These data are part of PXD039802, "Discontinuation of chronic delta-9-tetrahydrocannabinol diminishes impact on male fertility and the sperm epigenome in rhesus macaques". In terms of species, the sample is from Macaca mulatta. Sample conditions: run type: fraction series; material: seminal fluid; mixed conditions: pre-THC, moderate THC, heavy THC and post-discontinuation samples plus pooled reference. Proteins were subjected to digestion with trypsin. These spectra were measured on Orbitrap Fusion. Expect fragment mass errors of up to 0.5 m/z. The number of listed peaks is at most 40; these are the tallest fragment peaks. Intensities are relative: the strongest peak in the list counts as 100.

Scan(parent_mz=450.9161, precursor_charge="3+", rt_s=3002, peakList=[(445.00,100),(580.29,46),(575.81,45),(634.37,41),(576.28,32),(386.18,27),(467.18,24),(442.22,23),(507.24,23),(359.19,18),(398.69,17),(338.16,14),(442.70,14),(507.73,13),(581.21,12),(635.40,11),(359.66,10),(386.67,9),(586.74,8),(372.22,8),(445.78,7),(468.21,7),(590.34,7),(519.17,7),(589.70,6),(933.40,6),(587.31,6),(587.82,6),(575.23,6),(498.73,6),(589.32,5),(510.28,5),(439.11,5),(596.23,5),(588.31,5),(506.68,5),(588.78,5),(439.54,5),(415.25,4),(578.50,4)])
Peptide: [TMTpro]-ITDHLEYR - 0.99
Modified residues: a TMTpro tag on the N-terminus
Molecular formula: C54[13C]7H96N14[15N]2O18
Monoisotopic mass: 1349.7264 Da
Peak assignments:
338.16  y2
467.18  y3
580.29  y4
359.19  y5²⁺
933.40  y7
634.37  b3
386.18  b4²⁺
442.70  b5²⁺
507.24  b6²⁺
445.00  precursor-H2O³⁺
468.21  y3 iso1
581.21  y4 iso1
635.40  b3 iso1